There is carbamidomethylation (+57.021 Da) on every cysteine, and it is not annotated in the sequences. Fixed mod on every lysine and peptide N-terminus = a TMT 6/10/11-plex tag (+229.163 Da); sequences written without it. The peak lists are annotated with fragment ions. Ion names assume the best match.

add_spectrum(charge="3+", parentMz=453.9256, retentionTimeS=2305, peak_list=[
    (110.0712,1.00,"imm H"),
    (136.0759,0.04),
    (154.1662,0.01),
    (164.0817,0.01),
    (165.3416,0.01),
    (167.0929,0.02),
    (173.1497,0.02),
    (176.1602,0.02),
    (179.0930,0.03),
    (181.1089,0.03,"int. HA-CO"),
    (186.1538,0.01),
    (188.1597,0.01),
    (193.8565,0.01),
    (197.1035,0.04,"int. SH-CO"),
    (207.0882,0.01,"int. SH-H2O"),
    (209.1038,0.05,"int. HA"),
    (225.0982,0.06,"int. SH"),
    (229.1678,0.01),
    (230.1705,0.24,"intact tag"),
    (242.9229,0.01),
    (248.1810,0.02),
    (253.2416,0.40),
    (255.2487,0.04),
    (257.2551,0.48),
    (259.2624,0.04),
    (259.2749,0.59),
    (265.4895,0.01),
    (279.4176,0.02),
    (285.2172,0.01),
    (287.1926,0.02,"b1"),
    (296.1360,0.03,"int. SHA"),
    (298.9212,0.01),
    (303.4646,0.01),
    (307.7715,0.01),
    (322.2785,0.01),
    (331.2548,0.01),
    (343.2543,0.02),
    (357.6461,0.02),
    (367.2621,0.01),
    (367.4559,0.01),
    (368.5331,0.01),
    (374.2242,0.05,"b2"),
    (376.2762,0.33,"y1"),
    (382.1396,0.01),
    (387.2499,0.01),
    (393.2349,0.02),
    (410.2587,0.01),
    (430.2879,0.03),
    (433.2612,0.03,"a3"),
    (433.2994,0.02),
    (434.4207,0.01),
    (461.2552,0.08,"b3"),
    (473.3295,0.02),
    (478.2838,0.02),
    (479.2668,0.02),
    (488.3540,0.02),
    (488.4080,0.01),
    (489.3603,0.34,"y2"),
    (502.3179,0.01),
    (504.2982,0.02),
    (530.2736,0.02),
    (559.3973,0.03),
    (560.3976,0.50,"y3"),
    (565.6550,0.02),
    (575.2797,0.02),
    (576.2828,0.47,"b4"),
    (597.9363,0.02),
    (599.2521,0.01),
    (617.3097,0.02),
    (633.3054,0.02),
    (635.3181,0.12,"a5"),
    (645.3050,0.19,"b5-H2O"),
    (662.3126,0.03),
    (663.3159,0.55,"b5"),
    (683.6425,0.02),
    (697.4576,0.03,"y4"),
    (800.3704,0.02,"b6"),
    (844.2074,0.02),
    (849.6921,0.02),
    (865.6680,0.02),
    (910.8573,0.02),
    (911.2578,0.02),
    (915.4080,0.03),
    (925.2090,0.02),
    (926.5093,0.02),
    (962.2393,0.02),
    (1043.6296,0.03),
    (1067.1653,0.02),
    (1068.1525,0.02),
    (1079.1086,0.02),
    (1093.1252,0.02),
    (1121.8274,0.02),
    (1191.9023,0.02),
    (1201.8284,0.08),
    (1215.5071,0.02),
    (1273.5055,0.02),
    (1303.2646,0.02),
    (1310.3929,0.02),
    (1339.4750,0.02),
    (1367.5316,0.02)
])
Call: GSSN[Deamidated]SHAIK - secure, 99%
Elemental formula: C52[13C]8H100N14[15N]2O19 | Calculated monoisotopic mass: 1358.7560 Da | Precursor error: -0.7 ppm | Cleavages seen: 8 of 8 | Source protein: Small subunit ribosomal protein S5e (MGAL_10B090487, A0A8B6CES0) | Organism: Mytilus galloprovincialis | Neutral mass: 1358.755 Da

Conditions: Species sampled: Mytilus galloprovincialis. Sample details: run type: fraction series; material: gills; mixed conditions: control, solvent control (acetone) and TDCPP 10 µg/L at 7 and 28 days; extract: high pH reversed-phase peptide fraction; fraction: fraction 7. The proteins were cleaved with trypsin. These spectra were measured on LTQ Orbitrap Elite.